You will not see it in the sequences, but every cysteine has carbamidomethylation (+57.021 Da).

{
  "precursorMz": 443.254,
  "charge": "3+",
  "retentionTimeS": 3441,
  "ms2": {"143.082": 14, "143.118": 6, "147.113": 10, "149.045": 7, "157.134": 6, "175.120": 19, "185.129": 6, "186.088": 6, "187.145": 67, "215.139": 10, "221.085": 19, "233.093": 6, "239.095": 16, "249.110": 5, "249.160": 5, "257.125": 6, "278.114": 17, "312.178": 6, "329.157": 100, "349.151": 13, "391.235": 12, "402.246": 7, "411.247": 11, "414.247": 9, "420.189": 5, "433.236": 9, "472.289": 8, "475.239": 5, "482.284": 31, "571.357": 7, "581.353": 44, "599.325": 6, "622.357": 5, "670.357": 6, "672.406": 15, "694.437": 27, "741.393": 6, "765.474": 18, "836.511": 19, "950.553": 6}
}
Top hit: TLYNAAIVAVHR - almost certain, 99%
Monoisotopic mass: 1326.7408 Da
Intensity explained: 55%
Bonds covered: 10 of 11
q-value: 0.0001
Observed mass: 1326.740 Da
Identified fragments: int. AA at 143.082 | int. AI-CO at 157.134 | y(1) at 175.120 | int. AI at 185.129 | int. NA at 186.088 | a(2) at 187.145 | b(2) at 215.139 | int. NAA at 257.125 | int. YN at 278.114 | y(2) at 312.178 | int. YNA at 349.151 | y(3) at 411.247 | int. YNAA at 420.189 | y(4) at 482.284 | y(5) at 581.353 | y(6) at 694.437 | y(7) at 765.474 | y(8) at 836.511 | y(9) at 950.553

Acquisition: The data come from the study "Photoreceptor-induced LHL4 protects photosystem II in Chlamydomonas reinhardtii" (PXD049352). The sample under study is from Chlamydomonas reinhardtii. Enzyme: trypsin. Instrument used: Orbitrap Exploris 480.